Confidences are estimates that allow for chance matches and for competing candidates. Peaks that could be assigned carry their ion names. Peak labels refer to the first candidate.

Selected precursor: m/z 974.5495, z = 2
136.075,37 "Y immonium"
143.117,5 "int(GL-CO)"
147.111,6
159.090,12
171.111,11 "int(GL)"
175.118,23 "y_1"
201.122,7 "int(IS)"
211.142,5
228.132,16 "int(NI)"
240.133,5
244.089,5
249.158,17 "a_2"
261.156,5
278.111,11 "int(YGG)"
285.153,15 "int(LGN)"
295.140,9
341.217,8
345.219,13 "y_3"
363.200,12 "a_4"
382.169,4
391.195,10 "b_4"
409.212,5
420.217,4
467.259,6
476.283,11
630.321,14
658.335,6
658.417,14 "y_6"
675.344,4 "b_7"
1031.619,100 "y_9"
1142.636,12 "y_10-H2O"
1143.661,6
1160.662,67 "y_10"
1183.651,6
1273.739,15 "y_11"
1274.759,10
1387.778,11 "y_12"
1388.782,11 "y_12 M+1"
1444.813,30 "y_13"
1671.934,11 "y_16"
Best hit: LYGGLGNIEPYISLIGLR 0.99
Molecular formula: C91H146N22O25 | Precursor mass error: +0.8 ppm | Matched intensity: 78% | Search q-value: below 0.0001 | Source protein: Uncharacterized protein (PHATRDRAFT_45399, B7FXJ7) | Location: 874-891 | Taxon: Phaeodactylum tricornutum | Order not fixed by the main ion series: L1-Y2, P10-I12, S13-I15, G16-L17

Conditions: The sample under study is from Phaeodactylum tricornutum. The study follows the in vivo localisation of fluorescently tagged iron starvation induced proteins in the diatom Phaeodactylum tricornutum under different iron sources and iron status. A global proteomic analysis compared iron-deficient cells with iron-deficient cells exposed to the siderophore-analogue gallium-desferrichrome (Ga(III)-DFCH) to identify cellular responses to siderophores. enzyme=trypsin. Acquired on Q Exactive Plus.